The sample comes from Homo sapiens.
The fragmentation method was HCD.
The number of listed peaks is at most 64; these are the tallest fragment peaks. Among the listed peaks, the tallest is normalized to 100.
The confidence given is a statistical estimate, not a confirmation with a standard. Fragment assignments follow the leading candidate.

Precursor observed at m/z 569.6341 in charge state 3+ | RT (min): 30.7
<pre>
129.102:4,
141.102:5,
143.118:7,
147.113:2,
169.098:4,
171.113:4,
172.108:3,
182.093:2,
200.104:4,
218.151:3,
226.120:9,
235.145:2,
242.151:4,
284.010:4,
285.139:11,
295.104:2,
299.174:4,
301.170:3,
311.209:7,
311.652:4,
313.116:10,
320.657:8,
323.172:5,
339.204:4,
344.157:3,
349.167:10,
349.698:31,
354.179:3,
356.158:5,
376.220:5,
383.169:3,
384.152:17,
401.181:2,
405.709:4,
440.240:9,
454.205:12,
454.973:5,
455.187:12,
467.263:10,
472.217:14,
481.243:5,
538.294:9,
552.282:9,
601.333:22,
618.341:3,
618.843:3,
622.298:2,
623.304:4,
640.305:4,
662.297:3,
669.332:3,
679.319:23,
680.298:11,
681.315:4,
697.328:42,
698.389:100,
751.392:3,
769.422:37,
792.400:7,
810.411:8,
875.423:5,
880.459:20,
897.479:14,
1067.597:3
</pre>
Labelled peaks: 129.102 y1-H2O; 141.102 internal AP-CO; 143.118 internal GI-CO; 147.113 y1; 169.098 internal AP; 171.113 internal GI; 172.108 internal QA-CO; 200.104 internal QA; 218.151 y2; 226.120 internal PQ; 242.151 internal IQ; 299.174 internal GIQ; 301.170 y6 2+; 313.116 b4-NH3; 323.172 internal PPQ; 339.204 internal PAGI; 349.698 y7 2+; 376.220 y4; 383.169 b5-H2O; 384.152 b5-NH3; 401.181 b5; 440.240 y9-H2O 2+; 454.205 b6-H2O; 455.187 b6-NH3; 467.263 internal PAGIQ; 472.217 b6; 481.243 internal PPQSA; 552.282 internal PPQSAA; 601.333 y6; 618.341 y13 2+; 618.843 y13 2+ iso1; 622.298 b8-H2O; 640.305 b8; 669.332 a9; 679.319 b9-H2O; 680.298 b9-NH3; 697.328 b9; 698.389 y7; 769.422 y8; 792.400 b10-H2O; 810.411 b10; 880.459 y9-NH3; 897.479 y9; 1067.597 y11
Best match: QGSGAAPAGIQAPPQSAAK
Confidence: 0.99
Formula: C72H119N23O25 | Calculated mass: 1705.8747 Da | Protein match: Apoptosis-associated speck-like protein containing a CARD (PYCARD, Q9ULZ3) | Protein positions: 91-109 | Measured neutral mass: 1705.880 Da | Order taken from the database: Q1-A5, P7-A8, P14-Q15, S16-A17